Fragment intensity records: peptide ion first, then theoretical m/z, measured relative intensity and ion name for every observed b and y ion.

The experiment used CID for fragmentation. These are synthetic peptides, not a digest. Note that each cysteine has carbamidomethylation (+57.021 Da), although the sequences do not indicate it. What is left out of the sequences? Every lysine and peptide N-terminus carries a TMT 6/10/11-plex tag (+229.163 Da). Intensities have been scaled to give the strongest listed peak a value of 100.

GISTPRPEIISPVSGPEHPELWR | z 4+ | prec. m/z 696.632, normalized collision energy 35
    287.19; I=2 [b(1)]
    350.69; I=4 [y(5)(2+)]
    361.20; I=4 [y(2)]
    400.28; I=2 [b(2)]
    419.22; I=17 [y(6)(2+)]
    421.26; I=14 [b(6)(2+)]
    474.28; I=21 [y(3)]
    483.74; I=2 [y(7)(2+)]
    487.31; I=3 [b(3)]
    532.27; I=16 [y(8)(2+)]
    534.31; I=18 [b(8)(2+)]
    535.28; I=2 [y(14)(3+)]
    560.78; I=13 [y(9)(2+)]
    588.36; I=7 [b(4)]
    590.85; I=23 [b(9)(2+)]
    603.32; I=8 [y(4)]
    604.30; I=26 [y(10)(2+)]
    647.39; I=30 [b(10)(2+)]
    648.34; I=7 [y(17)(3+)]
    653.83; I=1 [y(11)(2+)]
    690.91; I=3 [b(11)(2+)]
    700.38; I=30 [y(5)]
    702.36; I=10 [y(12)(2+)]
    727.73; I=3 [b(19)(3+)]
    732.72; I=3 [y(19)(3+)]
    739.43; I=2 [b(12)(2+)]
    745.87; I=3 [y(13)(2+)]
    766.41; I=1 [y(20)(3+)]
    770.75; I=22 [b(20)(3+)]
    788.97; I=64 [b(13)(2+)]
    795.42; I=2 [y(21)(3+)]
    802.41; I=6 [y(14)(2+)]
    808.44; I=15 [b(21)(3+)]
    832.48; I=46 [b(14)(2+)]
    833.11; I=8 [y(22)(3+)]
    837.44; I=24 [y(6)]
    841.51; I=2 [b(6)]
    858.96; I=6 [y(15)(2+)]
    860.99; I=74 [b(15)(2+)]
    870.47; I=12 [b(22)(3+)]
    909.52; I=3 [b(16)(2+)]
    923.48; I=1 [y(16)(2+)]
    966.48; I=10 [y(7)]
    972.00; I=11 [y(17)(2+)]
    974.04; I=100 [b(17)(2+)]
    1042.57; I=7 [b(18)(2+)]
    1063.53; I=10 [y(8)]
    1120.55; I=7 [y(9)]
    1207.59; I=11 [y(10)]
    1293.77; I=2 [b(10)]
    1380.80; I=2 [b(11)]

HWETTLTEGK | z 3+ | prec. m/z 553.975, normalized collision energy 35
    332.20; I=7 [y(4)(2+)]
    341.68; I=2 [b(3)(2+)]
    367.23; I=2 [b(1)]
    376.28; I=8 [y(1)]
    388.74; I=2 [y(5)(2+)]
    392.20; I=3 [b(4)(2+)]
    433.30; I=100 [y(2)]
    442.73; I=12 [b(5)(2+)]
    489.79; I=2 [y(7)(2+)]
    499.27; I=12 [b(6)(2+)]
    562.34; I=26 [y(3)]
    614.31; I=53 [b(8)(2+)]
    642.82; I=14 [b(9)(2+)]
    663.39; I=38 [y(4)]
    682.35; I=4 [b(3)]
    776.47; I=3 [y(5)]
    783.40; I=4 [b(4)]
    884.45; I=6 [b(5)]
    997.53; I=6 [b(6)]

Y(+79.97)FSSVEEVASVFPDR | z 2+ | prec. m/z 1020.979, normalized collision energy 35
    387.20; I=52 [y(3)]
    445.74; I=3 [y(8)(2+)]
    473.20; I=53 [b(1)]
    534.27; I=95 [y(4)]
    574.78; I=7 [y(10)(2+)]
    620.27; I=27 [b(2)]
    624.32; I=1 [y(11)(2+)]
    633.34; I=25 [y(5)]
    667.83; I=1 [y(12)(2+)]
    707.30; I=14 [b(3)]
    711.35; I=2 [y(13)(2+)]
    720.37; I=79 [y(6)]
    784.88; I=6 [y(14)(2+)]
    791.40; I=100 [y(7)]
    794.33; I=11 [b(4)]
    890.47; I=94 [y(8)]
    893.40; I=23 [b(5)]
    1022.44; I=14 [b(6)]
    1148.56; I=78 [y(10)]
    1151.49; I=93 [b(7)]
    1247.63; I=32 [y(11)]
    1250.55; I=96 [b(8)]
    1321.59; I=95 [b(9)]
    1334.66; I=38 [y(12)]
    1408.62; I=6 [b(10)]
    1421.69; I=40 [y(13)]
    1507.69; I=7 [b(11)]
    1568.76; I=46 [y(14)]
    1654.76; I=63 [b(12)]
    1751.81; I=2 [b(13)]
    1866.84; I=43 [b(14)]

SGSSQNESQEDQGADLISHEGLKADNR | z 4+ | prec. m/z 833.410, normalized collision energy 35
    289.16; I=22 [y(2)]
    317.20; I=2 [b(1)]
    374.22; I=4 [b(2)]
    377.88; I=2 [y(8)(3+)]
    404.19; I=1 [y(3)]
    416.75; I=2 [y(5)(2+)]
    423.57; I=4 [y(9)(3+)]
    452.58; I=2 [y(10)(3+)]
    461.26; I=12 [b(3)]
    473.29; I=2 [y(6)(2+)]
    475.23; I=2 [y(4)]
    490.27; I=2 [y(11)(3+)]
    501.80; I=12 [y(7)(2+)]
    527.97; I=15 [y(12)(3+)]
    548.29; I=14 [b(4)]
    566.32; I=11 [y(8)(2+)]
    589.99; I=5 [y(14)(3+)]
    609.00; I=13 [y(15)(3+)]
    634.85; I=11 [y(9)(2+)]
    651.68; I=24 [y(16)(3+)]
    676.35; I=36 [b(5)]
    678.37; I=49 [y(10)(2+)]
    690.03; I=17 [y(17)(3+)]
    733.04; I=12 [y(18)(3+)]
    734.91; I=24 [y(11)(2+)]
    775.73; I=14 [y(19)(3+)]
    790.39; I=23 [b(6)]
    791.45; I=39 [y(12)(2+)]
    804.74; I=39 [y(20)(3+)]
    847.75; I=1 [y(21)(3+)]
    848.96; I=18 [y(13)(2+)]
    884.48; I=33 [y(14)(2+)]
    885.77; I=16 [y(22)(3+)]
    912.99; I=100 [y(15)(2+)]
    919.43; I=50 [b(7)]
    928.45; I=2 [y(23)(3+)]
    945.57; I=1 [y(6)]
    952.81; I=13 [b(23)(3+)]
    957.46; I=2 [y(24)(3+)]
    976.48; I=1 [b(24)(3+)]
    977.02; I=35 [y(16)(2+)]
    986.47; I=2 [y(25)(3+)]
    1002.59; I=6 [y(7)]
    1005.48; I=2 [y(26)(3+)]
    1006.46; I=24 [b(8)]
    1014.83; I=83 [b(25)(3+)]
    1034.53; I=76 [y(17)(2+)]
    1052.84; I=6 [b(26)(3+)]
    1099.06; I=81 [y(18)(2+)]
    1100.50; I=20 [b(19)(2+)]
    1131.63; I=1 [y(8)]
    1134.52; I=17 [b(9)]
    1163.09; I=21 [y(19)(2+)]
    1165.02; I=6 [b(20)(2+)]
    1193.53; I=2 [b(21)(2+)]
    1206.60; I=43 [y(20)(2+)]
    1263.57; I=8 [b(10)]
    1271.12; I=3 [y(21)(2+)]
    1378.59; I=12 [b(11)]
    1506.65; I=4 [b(12)]
    1507.72; I=3 [y(26)(2+)]
    1581.89; I=1 [y(12)]
    1634.71; I=1 [b(14)]
    1749.74; I=3 [b(15)]